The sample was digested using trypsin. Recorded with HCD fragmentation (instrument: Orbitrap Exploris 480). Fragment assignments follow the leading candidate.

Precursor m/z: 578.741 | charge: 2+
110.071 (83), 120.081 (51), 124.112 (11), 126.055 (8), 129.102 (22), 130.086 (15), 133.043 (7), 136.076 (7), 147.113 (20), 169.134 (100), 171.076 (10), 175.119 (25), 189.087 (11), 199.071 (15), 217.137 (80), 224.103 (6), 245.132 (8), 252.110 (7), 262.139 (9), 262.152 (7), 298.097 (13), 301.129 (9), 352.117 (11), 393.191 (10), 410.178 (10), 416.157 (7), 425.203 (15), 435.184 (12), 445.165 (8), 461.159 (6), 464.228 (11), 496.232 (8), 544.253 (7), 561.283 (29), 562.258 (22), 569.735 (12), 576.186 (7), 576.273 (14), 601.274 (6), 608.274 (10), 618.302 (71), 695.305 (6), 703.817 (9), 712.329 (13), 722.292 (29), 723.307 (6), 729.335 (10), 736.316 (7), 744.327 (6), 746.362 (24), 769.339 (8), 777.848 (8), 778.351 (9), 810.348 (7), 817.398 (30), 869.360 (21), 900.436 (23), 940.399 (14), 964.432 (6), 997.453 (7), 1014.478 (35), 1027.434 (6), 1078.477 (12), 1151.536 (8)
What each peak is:
ion	m/z
y1	147.113
y2	262.139
y3	425.203
y4	562.258
y5	722.292
y6	869.360
y7	940.399
y8	1027.434
b4	435.184
y1-H2O	129.102
y1-NH3	130.086
y4-H2O	544.253
b2-H2O	199.071
a2	189.087
prec-H2O^2+	569.735
internal-HYD	416.157
internal-FC[Carbamidomethyl]H	445.165
internal-C[Carbamidomethyl]HY	461.159
internal-C[Carbamidomethyl]HYD	576.186
imm(H)	110.071
imm(F)	120.081
imm(C(cam))	133.043
imm(Y)	136.076
Likeliest peptide: ESAFC[Carbamidomethyl]HYDK - 99%
Elemental formula: C50H69N13O17S | Theoretical neutral mass: 1155.4655 Da | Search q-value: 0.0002 | Measured neutral mass: 1155.467 Da | Order taken from the database: none